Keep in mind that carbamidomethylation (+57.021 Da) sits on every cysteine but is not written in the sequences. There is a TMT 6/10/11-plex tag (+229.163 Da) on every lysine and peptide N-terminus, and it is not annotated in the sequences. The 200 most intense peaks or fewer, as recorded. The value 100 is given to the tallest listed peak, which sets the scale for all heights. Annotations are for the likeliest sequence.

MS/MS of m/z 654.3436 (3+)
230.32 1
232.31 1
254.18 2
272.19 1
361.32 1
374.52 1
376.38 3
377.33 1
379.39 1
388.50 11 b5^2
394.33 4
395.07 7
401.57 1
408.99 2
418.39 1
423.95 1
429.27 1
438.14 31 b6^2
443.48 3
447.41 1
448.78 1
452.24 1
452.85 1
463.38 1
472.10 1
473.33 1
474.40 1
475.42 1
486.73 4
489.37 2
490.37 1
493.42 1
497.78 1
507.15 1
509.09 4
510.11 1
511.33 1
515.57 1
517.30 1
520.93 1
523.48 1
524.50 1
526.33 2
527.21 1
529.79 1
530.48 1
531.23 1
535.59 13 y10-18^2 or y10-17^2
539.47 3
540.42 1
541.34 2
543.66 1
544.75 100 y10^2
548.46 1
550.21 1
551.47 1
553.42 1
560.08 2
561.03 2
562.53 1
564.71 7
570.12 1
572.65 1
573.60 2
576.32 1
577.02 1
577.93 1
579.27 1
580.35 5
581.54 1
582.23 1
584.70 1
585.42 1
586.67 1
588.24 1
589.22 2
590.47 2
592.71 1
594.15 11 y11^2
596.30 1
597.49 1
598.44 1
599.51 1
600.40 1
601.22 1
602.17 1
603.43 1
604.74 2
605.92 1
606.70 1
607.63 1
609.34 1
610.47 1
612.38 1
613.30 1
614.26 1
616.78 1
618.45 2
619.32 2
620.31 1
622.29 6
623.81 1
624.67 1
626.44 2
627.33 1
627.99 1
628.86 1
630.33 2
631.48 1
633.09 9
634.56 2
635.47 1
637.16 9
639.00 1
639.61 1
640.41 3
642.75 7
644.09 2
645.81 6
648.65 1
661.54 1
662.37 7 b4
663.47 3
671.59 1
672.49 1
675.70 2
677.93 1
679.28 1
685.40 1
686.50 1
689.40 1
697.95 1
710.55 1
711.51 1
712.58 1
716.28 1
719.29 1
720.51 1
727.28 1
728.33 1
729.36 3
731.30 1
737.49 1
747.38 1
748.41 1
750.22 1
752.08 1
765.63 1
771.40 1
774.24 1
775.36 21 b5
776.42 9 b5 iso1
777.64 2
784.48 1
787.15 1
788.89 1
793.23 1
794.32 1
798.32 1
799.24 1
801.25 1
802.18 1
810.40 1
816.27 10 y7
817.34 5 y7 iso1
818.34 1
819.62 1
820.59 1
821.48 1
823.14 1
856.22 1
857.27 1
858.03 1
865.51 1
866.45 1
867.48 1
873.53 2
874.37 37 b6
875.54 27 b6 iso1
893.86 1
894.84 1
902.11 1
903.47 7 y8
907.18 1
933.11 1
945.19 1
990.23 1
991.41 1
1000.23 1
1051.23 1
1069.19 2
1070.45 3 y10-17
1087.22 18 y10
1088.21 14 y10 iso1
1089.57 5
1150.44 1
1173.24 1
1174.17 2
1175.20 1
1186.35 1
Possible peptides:
  STPFIVPSSPTEQEGR (confidence 0.99)
Mods: only the fixed ones
Chemical formula: C83[13C]4H138N21[15N]O29
Monoisotopic mass: 1960.0105 Da
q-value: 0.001
Source protein: TP53-binding protein 1 (TP53BP1, Q12888)
Residues whose order the peaks leave open: S1-F4, P7-S8, P10-R16

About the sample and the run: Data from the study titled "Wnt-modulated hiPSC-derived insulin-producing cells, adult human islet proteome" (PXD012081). The sample was sourced from Homo sapiens. The peptides result from digestion with trypsin. Which instrument and fragmentation? Orbitrap Fusion and CID. Expect fragment mass errors of up to 0.5 m/z.